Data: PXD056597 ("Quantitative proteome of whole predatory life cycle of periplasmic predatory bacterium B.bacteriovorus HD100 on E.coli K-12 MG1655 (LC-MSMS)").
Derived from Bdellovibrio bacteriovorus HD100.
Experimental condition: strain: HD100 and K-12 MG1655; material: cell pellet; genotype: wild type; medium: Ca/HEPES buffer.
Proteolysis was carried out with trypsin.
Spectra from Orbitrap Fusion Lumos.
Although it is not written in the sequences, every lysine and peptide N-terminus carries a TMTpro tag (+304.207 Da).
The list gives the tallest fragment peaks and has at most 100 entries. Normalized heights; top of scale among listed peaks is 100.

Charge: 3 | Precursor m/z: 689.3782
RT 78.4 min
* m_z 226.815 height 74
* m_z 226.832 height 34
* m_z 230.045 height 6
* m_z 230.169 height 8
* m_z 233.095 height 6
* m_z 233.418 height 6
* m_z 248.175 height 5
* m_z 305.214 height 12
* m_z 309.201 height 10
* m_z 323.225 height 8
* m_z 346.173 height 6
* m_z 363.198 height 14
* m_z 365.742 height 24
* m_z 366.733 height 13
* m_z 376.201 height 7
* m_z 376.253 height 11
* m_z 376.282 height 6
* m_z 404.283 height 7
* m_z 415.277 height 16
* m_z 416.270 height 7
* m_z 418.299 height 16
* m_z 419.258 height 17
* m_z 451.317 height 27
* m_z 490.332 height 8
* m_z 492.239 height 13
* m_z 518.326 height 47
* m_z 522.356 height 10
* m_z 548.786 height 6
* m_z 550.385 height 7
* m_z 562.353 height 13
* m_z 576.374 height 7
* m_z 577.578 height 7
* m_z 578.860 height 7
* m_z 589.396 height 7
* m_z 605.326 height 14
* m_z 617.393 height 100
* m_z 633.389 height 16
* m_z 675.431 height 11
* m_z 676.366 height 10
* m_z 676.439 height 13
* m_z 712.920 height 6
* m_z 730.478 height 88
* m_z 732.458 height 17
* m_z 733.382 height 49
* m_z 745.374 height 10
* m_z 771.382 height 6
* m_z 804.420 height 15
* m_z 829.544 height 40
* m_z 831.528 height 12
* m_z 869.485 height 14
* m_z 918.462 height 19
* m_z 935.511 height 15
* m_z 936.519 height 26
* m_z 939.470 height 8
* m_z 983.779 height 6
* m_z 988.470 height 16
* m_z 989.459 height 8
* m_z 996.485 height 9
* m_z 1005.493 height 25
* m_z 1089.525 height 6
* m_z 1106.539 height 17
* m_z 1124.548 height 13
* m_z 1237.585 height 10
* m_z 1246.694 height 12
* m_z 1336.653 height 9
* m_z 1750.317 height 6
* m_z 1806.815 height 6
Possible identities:
* NVVLVMTSNAGALETSR 0.99
Mods: only the fixed ones | Molecular formula: C81[13C]7H153N23[15N]2O29S | Error: -1.7 ppm | Bonds covered: 14 of 16 | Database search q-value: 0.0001 | Protein: ATP-dependent Clp protease subunit (clpA, Q6MNG8) | Species: Bdellovibrio bacteriovorus | Residues whose order the peaks leave open: T15-R17
Fragment assignments:
MT internal: 233.095
cleaved tag: 305.214
y3-NH3: 346.173
y3: 363.198
b1: 419.258
a2: 490.332
y4: 492.239
b2: 518.326
a3: 589.396
y5: 605.326
b3: 617.393
y6: 676.366
b4: 730.478
y7: 733.382
y8: 804.420
b5: 829.544
y9: 918.462
y10-NH3: 988.470
y10: 1005.493
y11-NH3: 1089.525
y11: 1106.539
y12: 1237.585
y13: 1336.653